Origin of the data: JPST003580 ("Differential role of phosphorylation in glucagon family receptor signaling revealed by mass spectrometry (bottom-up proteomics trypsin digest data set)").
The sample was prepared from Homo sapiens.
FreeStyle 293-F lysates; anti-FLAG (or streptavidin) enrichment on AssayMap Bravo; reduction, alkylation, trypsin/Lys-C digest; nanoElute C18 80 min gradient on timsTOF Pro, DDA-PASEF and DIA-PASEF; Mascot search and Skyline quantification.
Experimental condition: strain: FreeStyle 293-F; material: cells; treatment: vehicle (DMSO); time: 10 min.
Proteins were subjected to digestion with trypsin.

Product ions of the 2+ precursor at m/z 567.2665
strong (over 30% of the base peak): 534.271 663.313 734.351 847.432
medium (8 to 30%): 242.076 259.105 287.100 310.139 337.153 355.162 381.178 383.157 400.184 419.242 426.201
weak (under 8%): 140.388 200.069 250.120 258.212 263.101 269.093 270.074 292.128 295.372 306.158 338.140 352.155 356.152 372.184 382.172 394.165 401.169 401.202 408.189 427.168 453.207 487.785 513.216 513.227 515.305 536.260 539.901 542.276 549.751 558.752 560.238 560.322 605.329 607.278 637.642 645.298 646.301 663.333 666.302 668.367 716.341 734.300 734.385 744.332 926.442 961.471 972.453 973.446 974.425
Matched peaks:
- y6, 734.351
- y5, 663.313
- y7, 847.432
- y4, 534.271
- b2, 287.100
- y3, 419.242
- b3, 400.184
- a2, 259.105
- b3-NH3, 383.157
- y6-H2O, 716.341
- y2, 306.158
- b2-H2O, 269.093
- a3, 372.184
- y5-H2O, 645.298
- p-NH3++, 558.752
- y8, 961.471
- b3-H2O, 382.172
- b2-NH3, 270.074
- b4-H2O, 453.207
Sequences that fit:
1. [+57.0215]-DNLAEDIMR (likely, 70%)
2. D[+57.0215]NLAEDIMR (unlikely, 20%)
3. something else (unlikely, 10%)
From protein: Vimentin (VIM, P08670); Observed mass: 1132.518 Da